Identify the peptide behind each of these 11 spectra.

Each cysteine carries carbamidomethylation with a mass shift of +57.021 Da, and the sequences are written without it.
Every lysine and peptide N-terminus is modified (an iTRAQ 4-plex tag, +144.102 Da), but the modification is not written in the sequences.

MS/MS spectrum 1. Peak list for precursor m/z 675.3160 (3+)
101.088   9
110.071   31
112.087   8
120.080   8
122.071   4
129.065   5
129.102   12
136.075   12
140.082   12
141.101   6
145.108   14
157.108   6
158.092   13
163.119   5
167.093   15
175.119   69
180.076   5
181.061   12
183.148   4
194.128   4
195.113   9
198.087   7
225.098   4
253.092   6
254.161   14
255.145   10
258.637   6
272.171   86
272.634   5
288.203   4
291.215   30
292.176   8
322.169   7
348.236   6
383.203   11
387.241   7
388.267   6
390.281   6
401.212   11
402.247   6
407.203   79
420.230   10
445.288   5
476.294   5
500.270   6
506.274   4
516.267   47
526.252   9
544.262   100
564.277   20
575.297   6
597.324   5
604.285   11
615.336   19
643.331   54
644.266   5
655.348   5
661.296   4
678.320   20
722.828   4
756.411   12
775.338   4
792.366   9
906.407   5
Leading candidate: FDHVITNM[Oxidation]NNNYEPR
Confidence: near certain
Precursor mass error: -3.8 ppm; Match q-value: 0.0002; Stretches of unproven order: T6-M8
Annotation: immonium H = 110.07, immonium R-NH3 = 112.09, immonium F = 120.08, immonium Y = 136.08, whole tag = 145.11, y1-H2O = 157.11, y1-NH3 = 158.09, y1 = 175.12, int(DH-CO) = 225.10, int(DH) = 253.09, y2-H2O = 254.16, y2-NH3 = 255.15, y2 = 272.17, b3^2 = 272.63, b1 = 292.18, b4^2 = 322.17, y3-H2O = 383.20, y3 = 401.21, b2 = 407.20, b6-H2O^2 = 420.23, a3 = 516.27, b3-H2O = 526.25, b3 = 544.26, y4 = 564.28, a4 = 615.34, b4 = 643.33, y5-NH3 = 661.30, y5 = 678.32, b5 = 756.41, y6-NH3 = 775.34, y6 = 792.37, y7 = 906.41

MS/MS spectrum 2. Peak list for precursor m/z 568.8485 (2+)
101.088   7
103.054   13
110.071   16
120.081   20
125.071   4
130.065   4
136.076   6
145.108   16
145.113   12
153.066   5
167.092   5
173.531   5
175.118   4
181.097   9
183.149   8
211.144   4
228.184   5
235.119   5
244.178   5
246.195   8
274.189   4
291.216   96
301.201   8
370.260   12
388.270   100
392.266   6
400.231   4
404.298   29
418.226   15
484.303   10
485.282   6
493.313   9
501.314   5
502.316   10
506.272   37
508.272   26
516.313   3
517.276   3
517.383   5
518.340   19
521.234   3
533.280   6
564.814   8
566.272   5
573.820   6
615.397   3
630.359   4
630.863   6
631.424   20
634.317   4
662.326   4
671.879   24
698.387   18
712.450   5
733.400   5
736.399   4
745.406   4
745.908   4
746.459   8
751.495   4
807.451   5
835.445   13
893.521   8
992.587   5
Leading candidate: VFDINLK
Confidence: near certain
Precursor mass error: -1.8 ppm; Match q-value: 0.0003; Stretches of unproven order: none
Annotation: immonium F = 120.08, whole tag = 145.11, b1 = 244.18, y1-NH3 = 274.19, y1 = 291.22, y2 = 404.30, y3-NH3 = 501.31, b3 = 506.27, y3 = 518.34, y4 = 631.42, b5 = 733.40, y5 = 746.46, y6 = 893.52

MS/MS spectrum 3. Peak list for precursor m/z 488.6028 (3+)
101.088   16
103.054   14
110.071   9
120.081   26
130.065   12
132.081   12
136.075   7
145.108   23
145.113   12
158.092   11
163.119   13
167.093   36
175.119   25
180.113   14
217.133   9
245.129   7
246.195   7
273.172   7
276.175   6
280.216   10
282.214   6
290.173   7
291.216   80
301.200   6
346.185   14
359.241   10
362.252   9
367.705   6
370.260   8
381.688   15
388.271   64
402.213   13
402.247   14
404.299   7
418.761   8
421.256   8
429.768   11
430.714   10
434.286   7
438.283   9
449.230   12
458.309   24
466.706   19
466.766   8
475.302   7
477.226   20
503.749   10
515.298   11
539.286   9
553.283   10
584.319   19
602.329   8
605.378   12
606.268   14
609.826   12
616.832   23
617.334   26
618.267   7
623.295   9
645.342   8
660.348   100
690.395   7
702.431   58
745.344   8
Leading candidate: SGGMERPFVLAR
Confidence: near certain
Precursor mass error: +2.0 ppm; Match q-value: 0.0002; Stretches of unproven order: none
Annotation: immonium F = 120.08, whole tag = 145.11, y1-NH3 = 158.09, y1 = 175.12, b3 = 346.19, y3 = 359.24, b6^2 = 381.69, y7-NH3^2 = 421.26, y7^2 = 429.77, a4 = 449.23, y4 = 458.31, b4 = 477.23, b8^2 = 503.75, b9^2 = 553.28, y5 = 605.38, b5 = 606.27, b10^2 = 609.83, y11^2 = 616.83, y11^2 isotope = 617.33, b11^2 = 645.34, y6 = 702.43, b6-NH3 = 745.34

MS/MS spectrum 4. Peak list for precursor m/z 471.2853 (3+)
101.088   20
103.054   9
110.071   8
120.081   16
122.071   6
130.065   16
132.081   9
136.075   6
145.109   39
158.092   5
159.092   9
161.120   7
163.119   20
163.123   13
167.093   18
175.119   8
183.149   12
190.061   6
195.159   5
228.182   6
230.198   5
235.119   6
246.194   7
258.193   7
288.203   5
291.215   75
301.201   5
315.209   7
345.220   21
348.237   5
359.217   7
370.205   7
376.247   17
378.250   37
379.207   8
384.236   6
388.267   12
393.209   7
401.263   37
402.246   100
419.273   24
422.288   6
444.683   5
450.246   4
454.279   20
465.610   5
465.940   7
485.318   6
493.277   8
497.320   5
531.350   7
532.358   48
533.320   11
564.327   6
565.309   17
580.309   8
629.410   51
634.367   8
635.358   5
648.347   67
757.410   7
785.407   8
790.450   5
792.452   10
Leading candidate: KNWIQYK
Confidence: very likely
Precursor mass error: -0.6 ppm; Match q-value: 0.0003; Stretches of unproven order: K1-N2, I4-Q5
Annotation: immonium Y = 136.08, whole tag = 145.11, immonium W = 159.09, y1 = 291.22, b3^2 = 359.22, y2 = 454.28, parent-NH3^3 = 465.61, parent-NH3^3 isotope = 465.94, b2 = 531.35, y3-H2O = 564.33, y3-NH3 = 565.31

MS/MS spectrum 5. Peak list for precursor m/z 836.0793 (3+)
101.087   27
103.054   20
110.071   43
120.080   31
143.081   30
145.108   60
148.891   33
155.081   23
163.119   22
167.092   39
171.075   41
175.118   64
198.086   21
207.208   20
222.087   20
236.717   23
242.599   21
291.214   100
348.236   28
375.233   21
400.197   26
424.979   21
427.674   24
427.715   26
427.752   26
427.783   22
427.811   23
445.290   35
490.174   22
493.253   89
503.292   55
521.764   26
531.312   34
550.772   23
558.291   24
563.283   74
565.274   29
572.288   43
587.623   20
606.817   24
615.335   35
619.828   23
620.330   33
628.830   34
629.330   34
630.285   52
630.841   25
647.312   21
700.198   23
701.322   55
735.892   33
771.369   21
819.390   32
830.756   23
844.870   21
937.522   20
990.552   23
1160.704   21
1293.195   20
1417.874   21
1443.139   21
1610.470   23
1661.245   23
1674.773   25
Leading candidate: MVRPNQDGTLIASCSNDQTVR
Confidence: very likely
Precursor mass error: -1.0 ppm; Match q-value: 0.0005; Stretches of unproven order: M1-R3, P4-D7, I11-C14, S15-D17, T19-V20
Annotation: whole tag = 145.11, y1 = 175.12, y3 = 375.23, b7^2 = 493.25, y4 = 503.29, b8^2 = 521.76, b3 = 531.31, b9-H2O^2 = 563.28, b9^2 = 572.29, b10-H2O^2 = 619.83, b10-H2O^2 isotope = 620.33, b10^2 = 628.83, b10^2 isotope = 629.33, y7 = 819.39

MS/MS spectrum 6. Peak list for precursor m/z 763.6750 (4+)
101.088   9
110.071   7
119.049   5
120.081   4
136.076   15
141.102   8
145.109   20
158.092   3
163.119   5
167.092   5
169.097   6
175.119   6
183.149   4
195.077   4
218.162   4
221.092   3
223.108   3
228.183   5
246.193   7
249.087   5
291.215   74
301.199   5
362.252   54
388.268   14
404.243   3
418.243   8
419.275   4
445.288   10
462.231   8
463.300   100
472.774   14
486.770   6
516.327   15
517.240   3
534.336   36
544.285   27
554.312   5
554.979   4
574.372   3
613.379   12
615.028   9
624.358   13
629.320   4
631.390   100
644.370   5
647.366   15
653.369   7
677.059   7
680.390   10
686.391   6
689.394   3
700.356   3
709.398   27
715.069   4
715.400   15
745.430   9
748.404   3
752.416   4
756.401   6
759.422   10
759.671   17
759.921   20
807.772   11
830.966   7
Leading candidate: TSETKHDTSLKPISVSYNPATAK
Confidence: near certain
Precursor mass error: -0.9 ppm; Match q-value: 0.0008; Stretches of unproven order: T1-E3, T4-K5, T8-K11, P12-I13
Annotation: immonium H = 110.07, immonium Y = 136.08, int(PA-CO) = 141.10, whole tag = 145.11, int(PA) = 169.10, a1 = 218.16, y1 = 291.22, y2 = 362.25, b5^2 = 418.24, y3-H2O = 445.29, b3 = 462.23, y3 = 463.30, b6^2 = 486.77, y4-H2O = 516.33, y4 = 534.34, b7^2 = 544.29, b11^3 = 554.31, int(TSLK) = 574.37, y5-H2O = 613.38, b13^3 = 624.36, b9-H2O^2 = 629.32, y5 = 631.39, b14^3 = 653.37, b15^3 = 686.39, b16^3 = 715.40, y6 = 745.43, parent-NH3^4 = 759.42, parent-NH3^4 isotope = 759.67, parent-NH3^4 2nd isotope = 759.92, b18^3 = 807.77, b11^2 = 830.97

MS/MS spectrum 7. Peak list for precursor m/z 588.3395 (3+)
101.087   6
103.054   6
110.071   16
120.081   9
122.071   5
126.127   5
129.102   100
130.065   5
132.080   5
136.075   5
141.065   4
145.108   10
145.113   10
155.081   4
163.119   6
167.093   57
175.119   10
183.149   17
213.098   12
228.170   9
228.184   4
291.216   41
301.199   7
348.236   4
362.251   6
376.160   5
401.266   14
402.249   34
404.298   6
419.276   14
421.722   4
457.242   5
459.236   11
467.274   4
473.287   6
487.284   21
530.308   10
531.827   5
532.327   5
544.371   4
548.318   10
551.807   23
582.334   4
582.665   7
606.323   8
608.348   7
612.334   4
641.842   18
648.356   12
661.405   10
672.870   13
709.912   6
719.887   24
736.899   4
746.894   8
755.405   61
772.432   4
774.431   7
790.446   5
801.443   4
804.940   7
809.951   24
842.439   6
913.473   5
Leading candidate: AENELKELEQK
Confidence: very likely
Precursor mass error: +7.3 ppm; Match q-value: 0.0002; Stretches of unproven order: E4-L5
Annotation: y1 = 291.22, y2-H2O = 401.27, y2-NH3 = 402.25, y2 = 419.28, b3 = 459.24, b6^2 = 487.28, y3-H2O = 530.31, y6^2 = 531.83, y6^2 isotope = 532.33, y3 = 548.32, b7^2 = 551.81, parent-H2O^3 = 582.33, parent-NH3^3 = 582.67, b8^2 = 608.35, y4 = 661.41, b9^2 = 672.87, y9^2 = 709.91, b10^2 = 736.90, y5-H2O = 772.43, y10^2 = 774.43, y5 = 790.45

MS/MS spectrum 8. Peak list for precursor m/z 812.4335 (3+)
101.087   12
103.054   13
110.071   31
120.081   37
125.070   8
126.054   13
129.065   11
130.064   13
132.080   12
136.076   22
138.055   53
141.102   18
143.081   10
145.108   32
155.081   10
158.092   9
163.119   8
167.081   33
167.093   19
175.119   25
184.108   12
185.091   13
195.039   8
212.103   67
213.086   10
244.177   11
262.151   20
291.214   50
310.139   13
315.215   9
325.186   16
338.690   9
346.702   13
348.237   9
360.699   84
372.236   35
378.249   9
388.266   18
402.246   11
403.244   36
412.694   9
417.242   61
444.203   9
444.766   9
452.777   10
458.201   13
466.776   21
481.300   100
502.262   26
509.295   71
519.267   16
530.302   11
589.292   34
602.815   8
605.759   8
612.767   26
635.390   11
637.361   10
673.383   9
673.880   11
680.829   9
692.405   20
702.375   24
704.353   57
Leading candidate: VAGHPNIVINNAAGNFISPTER
Confidence: near certain
Precursor mass error: -2.1 ppm; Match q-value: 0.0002; Stretches of unproven order: P5-N6, I9-N11, A12-F16, P19-E21
Annotation: immonium H = 110.07, immonium F = 120.08, whole tag = 145.11, y1-NH3 = 158.09, y1 = 175.12, b1 = 244.18, b2 = 315.22, int(PNI) = 325.19, b6^2 = 360.70, b3 = 372.24, b7^2 = 417.24, b8^2 = 466.78, a4 = 481.30, y4 = 502.26, b4 = 509.30, y5 = 589.29, b11^2 = 637.36, y6 = 702.38

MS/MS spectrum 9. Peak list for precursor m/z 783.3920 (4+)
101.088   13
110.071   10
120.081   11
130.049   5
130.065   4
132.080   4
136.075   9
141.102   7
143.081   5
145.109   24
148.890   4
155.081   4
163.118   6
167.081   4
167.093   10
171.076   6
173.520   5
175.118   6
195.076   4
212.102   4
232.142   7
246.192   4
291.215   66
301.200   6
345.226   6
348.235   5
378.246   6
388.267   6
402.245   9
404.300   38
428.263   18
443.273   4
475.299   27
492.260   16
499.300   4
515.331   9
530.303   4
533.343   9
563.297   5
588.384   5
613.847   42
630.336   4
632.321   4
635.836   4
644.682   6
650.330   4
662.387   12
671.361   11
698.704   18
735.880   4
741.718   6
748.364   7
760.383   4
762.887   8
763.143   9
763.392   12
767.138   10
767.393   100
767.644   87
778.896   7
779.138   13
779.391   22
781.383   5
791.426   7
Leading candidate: SLM[Oxidation]ASEEEYSTKEDKYEEEIK
Confidence: near certain
Precursor mass error: -0.3 ppm; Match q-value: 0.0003; Stretches of unproven order: Y9-K12, K15-Y16
Annotation: immonium Y = 136.08, whole tag = 145.11, b1 = 232.14, y1 = 291.22, b2 = 345.23, y2 = 404.30, b3-CH4SO = 428.26, b3 = 492.26, b4-CH4SO = 499.30, y3-H2O = 515.33, y3 = 533.34, b4 = 563.30, y7^2 = 613.85, b5-H2O = 632.32, b5 = 650.33, y4 = 662.39, y8^2 = 671.36, y13^3 = 698.70, y9^2 = 735.88, y14^3 = 741.72, parent-CH4SO^4 = 767.39, parent-CH4SO^4 isotope = 767.64, parent-H2O^4 = 778.90, parent-NH3^4 = 779.14, parent-NH3^4 isotope = 779.39, y5 = 791.43

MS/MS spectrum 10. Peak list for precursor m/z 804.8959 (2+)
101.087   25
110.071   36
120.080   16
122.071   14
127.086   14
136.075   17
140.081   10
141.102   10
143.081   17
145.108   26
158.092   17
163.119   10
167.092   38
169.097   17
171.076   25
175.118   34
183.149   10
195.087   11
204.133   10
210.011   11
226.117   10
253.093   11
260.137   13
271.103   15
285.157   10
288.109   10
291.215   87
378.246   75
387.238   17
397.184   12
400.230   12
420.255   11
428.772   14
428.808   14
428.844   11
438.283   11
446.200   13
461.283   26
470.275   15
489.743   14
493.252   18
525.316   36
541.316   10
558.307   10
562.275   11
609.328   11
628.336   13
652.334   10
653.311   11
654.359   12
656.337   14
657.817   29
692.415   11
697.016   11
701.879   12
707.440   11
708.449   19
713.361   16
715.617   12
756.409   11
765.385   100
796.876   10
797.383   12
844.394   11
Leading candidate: FSNSSSSNEFSK
Confidence: very likely
Precursor mass error: +6.3 ppm; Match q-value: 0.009; Stretches of unproven order: F1-N3, S4-N8
Annotation: immonium F = 120.08, whole tag = 145.11, y1 = 291.22, y2 = 378.25, b3 = 493.25, y3 = 525.32, b4-H2O = 562.28, y4 = 654.36

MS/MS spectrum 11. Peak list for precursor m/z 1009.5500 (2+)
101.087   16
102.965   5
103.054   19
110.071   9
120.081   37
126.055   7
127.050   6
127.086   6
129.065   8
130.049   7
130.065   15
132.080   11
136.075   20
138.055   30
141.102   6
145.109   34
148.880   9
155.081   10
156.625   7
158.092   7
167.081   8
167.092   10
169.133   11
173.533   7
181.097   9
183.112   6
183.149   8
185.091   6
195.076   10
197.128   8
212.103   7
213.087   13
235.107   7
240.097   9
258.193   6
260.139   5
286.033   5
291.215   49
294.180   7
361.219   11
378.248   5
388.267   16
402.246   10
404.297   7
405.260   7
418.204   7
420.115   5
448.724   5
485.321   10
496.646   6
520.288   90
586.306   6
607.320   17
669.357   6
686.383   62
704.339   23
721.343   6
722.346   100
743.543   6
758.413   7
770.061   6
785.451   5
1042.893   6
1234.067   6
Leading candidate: LFDSDPITVTVPVEVSR
Confidence: near certain
Precursor mass error: +0.0 ppm; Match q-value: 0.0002; Stretches of unproven order: P6-T10, P12-E14, V15-R17
Annotation: immonium F = 120.08, whole tag = 145.11, y1-NH3 = 158.09, int(VP-CO) = 169.13, int(DP-CO) = 185.09, int(VP) = 197.13, int(DP) = 213.09, b1 = 258.19, y3 = 361.22, b2 = 405.26, b3 = 520.29, b4 = 607.32, y6-NH3 = 669.36, y6 = 686.38, b5-H2O = 704.34, b5 = 722.35, y7 = 785.45

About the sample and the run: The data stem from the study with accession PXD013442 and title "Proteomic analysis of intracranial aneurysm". The sample derives from Homo sapiens. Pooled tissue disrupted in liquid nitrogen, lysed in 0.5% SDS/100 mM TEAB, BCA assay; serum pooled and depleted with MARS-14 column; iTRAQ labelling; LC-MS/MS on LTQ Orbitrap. The sample: material: brain vessel tissue; groups in itraq mix: control and three intracranial aneurysm subgroups (pooled). Protease used: trypsin. Acquired on LTQ Orbitrap with HCD.